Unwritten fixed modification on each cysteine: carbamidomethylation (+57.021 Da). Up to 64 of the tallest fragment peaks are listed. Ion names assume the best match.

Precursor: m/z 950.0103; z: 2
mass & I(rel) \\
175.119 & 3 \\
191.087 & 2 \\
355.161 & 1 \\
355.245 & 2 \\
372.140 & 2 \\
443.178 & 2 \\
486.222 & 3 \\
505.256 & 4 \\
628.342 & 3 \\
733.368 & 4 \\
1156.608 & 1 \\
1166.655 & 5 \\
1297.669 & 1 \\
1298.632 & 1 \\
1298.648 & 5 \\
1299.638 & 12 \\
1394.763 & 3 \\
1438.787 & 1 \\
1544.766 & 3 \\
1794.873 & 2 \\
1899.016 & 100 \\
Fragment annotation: [(175.119, "y1"), (355.245, "b3"), (505.256, "y4"), (733.368, "y6"), (1166.655, "b12"), (1394.763, "b14"), (1544.766, "y15"), (1899.016, "parent")]
Proposed sequence: VVRPVSGGTVVDIDMAQR
Certainty: low, 60%
Alternatives: something unlisted [low, 40%]
Measured neutral mass: 1898.006 Da

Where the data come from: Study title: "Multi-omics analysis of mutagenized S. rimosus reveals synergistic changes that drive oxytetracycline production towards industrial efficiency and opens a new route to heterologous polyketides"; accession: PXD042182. Taxon: Streptomyces rimosus subsp. rimosus. Sample conditions: material: cells. Peptides were produced with trypsin as the protease. Instrument used: Q Exactive HF. Charge deconvolution was applied to those fragments whose charge was readable.